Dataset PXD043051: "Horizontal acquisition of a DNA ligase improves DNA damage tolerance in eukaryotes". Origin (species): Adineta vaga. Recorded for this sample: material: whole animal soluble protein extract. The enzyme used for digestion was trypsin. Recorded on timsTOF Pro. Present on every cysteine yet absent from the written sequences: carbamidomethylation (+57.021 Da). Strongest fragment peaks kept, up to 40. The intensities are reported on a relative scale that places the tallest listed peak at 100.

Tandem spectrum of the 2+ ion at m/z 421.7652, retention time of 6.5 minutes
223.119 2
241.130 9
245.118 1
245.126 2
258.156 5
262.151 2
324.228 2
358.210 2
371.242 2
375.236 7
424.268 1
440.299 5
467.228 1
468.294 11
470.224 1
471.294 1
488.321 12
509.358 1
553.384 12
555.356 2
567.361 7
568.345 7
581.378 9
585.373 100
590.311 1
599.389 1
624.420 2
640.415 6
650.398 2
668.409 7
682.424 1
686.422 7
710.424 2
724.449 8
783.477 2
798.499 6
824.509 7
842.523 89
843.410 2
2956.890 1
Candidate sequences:
* TRPLISR: 0.99
Molecular formula: C36H67N13O10
Theoretical neutral mass: 841.5134 Da
Mass error: +2.9 ppm
Intensity explained: 88%
Bonds covered: 6 of 6
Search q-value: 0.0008
Annotated peaks: b2-NH3 241.13, y2-NH3 245.13, b2 258.16, y2 262.15, internal PLI 324.23, y3-NH3 358.21, y6++ 371.24, y3 375.24, a4 440.30, b4 468.29, y4-NH3 471.29, y4 488.32, a5 553.38, y5-H2O 567.36, y5-NH3 568.35, b5 581.38, y5 585.37, a6 640.42, b6-H2O 650.40, b6 668.41, y6-NH3 724.45, precursor 842.52